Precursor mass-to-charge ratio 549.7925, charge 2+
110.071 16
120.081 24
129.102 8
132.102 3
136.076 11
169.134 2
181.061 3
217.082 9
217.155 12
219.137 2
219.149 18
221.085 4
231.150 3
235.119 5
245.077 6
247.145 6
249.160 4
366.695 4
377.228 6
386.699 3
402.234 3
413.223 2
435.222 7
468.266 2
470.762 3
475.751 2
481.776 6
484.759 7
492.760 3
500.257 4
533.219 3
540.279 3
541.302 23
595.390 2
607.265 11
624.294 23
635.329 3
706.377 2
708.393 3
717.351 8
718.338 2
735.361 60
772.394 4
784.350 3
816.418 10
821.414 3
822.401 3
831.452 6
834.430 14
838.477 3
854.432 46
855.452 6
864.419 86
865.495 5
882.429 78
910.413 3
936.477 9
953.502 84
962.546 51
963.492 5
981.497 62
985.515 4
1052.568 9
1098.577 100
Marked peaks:
- 217.155: y2
- 435.222: b3
- 607.265: b5
- 735.361: b6
- 882.429: b7
- 981.497: b8
- 533.219: b4-NH3
- 717.351: b6-H2O
- 718.338: b6-NH3
- 864.419: b7-H2O
- 963.492: b8-H2O
- 854.432: a7
- 953.502: a8
- 1098.577: p
- 120.081: F immonium
Likeliest peptide: RMFDGKFVV
How sure: confident
PTMs: none
Bond coverage: 5 of 8
Order not shown by the fragments: R1-F3, D4-G5

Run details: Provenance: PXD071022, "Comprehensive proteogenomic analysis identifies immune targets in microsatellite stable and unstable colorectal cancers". Species sampled: Homo sapiens. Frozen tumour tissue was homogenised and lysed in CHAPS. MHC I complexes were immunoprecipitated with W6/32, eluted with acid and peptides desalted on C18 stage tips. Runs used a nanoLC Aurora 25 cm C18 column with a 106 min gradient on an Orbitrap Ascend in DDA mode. The peptides under study were measured in the absence of a protease digestion step. Acquisition instrument: Orbitrap Ascend.